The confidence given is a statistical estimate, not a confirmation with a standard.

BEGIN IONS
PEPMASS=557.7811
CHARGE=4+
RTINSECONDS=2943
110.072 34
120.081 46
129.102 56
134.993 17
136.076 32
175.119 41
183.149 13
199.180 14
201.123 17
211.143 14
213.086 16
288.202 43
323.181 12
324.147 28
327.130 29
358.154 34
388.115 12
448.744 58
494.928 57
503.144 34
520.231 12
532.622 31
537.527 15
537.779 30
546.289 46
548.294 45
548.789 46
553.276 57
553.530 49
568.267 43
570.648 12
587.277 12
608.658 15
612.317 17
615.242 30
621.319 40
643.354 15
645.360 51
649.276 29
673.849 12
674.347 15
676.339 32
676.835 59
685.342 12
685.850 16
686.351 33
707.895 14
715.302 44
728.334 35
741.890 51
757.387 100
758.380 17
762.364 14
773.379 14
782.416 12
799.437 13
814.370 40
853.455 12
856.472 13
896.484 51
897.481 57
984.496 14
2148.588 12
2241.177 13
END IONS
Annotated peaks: 110.072 [immonium H], 175.119 [y1], 288.202 [y2], 323.181 [y5++], 388.115 [b3-NH3], 494.928 [y12+++], 503.144 [b4-NH3], 532.622 [y13+++], 546.289 [y4], 548.294 [y9-NH3++], 553.276 [prec-H2O++++], 553.530 [prec-NH3++++], 608.658 [y15+++], 612.317 [y10-H2O++], 615.242 [b5-H2O], 621.319 [y10++], 645.360 [y5], 676.339 [y11-H2O++], 676.835 [y11-NH3++], 685.342 [y11++], 728.334 [b6-H2O], 741.890 [y12++], 782.416 [y6], 853.455 [y7], 984.496 [y8]
Sequence: QEM[Oxidation]DLLLQEKMAHVEELR
Estimated probability: 99%
Modified residues: oxidation on M3; Formula: C94H158N26O32S2; Precursor error: -1.1 ppm; Explained intensity: 44%; Protein: Zinc finger C4H2 domain-containing protein (ZC4H2, Q9NQZ6); Observed mass: 2227.095 Da; Order not fixed by the main ion series: Q1-M3, D4-L5, E9-K10

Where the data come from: The sample is from Homo sapiens. Proteolytic enzyme: trypsin. Fragmentation: HCD.